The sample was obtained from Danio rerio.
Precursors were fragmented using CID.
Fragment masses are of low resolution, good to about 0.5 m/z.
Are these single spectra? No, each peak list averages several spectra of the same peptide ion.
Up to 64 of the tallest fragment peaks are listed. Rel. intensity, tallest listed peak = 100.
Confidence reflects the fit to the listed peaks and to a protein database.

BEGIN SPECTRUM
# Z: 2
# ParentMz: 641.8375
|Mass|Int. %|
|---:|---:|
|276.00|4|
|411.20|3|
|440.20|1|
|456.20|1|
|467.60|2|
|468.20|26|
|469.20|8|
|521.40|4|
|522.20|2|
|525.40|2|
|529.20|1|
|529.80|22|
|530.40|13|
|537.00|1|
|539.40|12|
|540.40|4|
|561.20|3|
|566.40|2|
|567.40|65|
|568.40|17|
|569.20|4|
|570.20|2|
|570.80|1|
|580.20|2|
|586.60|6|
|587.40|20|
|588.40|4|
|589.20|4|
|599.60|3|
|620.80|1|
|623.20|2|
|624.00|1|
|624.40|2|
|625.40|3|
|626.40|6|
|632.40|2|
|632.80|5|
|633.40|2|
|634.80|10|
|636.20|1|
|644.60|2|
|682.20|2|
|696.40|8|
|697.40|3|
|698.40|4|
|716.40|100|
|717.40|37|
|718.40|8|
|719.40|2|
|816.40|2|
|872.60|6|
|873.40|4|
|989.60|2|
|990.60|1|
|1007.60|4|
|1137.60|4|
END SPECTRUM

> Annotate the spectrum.
b3 411.20; b4 468.20; b4 M+1 469.20; y9^2 529.80; a5 539.40; b5 567.40; b5 M+1 568.40; y5 587.40; y5 M+1 588.40; b6 696.40; b6 M+1 697.40; y6-H2O 698.40; y6 716.40; y6 M+1 717.40; y8 872.60; y8 M+1 873.40; b9-H2O 989.60; b9-H2O M+1 990.60; b9 1007.60

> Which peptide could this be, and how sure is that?
E[-18.0106]IWGVEPTLEK
Assignment confidence: 99%

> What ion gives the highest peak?
Identity of m/z 716.40: y6 - the last 6 residues (EPTLEK), charge 1+.

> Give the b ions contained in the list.
b3, b4, b5, b6 and b9.

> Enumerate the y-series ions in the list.
y5, y6, y8 and y9.

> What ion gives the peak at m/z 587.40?
Ion y5 is the peak at m/z 587.40: the last 5 residues (PTLEK), charge 1+.